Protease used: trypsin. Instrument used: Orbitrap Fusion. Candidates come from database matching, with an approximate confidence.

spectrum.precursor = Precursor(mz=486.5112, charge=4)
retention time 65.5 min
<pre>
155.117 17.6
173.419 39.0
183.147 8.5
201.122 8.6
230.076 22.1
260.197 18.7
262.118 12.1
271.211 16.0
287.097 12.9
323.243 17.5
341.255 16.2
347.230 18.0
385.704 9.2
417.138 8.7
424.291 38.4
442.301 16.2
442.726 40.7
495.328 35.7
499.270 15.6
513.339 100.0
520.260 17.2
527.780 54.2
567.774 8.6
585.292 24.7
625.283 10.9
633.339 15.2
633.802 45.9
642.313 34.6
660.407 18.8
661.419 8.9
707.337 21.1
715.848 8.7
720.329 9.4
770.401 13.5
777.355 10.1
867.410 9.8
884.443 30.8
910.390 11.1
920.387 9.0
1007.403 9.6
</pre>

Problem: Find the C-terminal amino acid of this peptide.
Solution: K = lysine.

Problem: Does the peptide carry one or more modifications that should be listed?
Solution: No, there is none to report.

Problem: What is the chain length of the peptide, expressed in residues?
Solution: Length: 17 residues.

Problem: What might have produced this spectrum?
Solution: KVITAFNDDLNHLDSLK [secure, 99%]

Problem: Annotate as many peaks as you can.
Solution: int(SL) (201.122), int(ND) (230.076), y2 (260.197), int(FN) (262.118), b3-H2O (323.243), b3 (341.255), y3 (347.230), b4-H2O (424.291), b4 (442.301), b5-H2O (495.328), b5 (513.339), y9++ (527.780), y10++ (585.292), y11-NH3++ (633.802), y11++ (642.313), b6 (660.407), y12-NH3++ (707.337), y12++ (715.848)

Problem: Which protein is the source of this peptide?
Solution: Beta-globin (Hbbt1, A8DUL0), residues 67 to 83.

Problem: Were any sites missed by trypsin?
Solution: 1 missed: after K1.

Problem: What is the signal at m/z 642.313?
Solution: Assignment for m/z 642.313: y11++, i.e. the last 11 residues (NDDLNHLDSLK), charge 2+.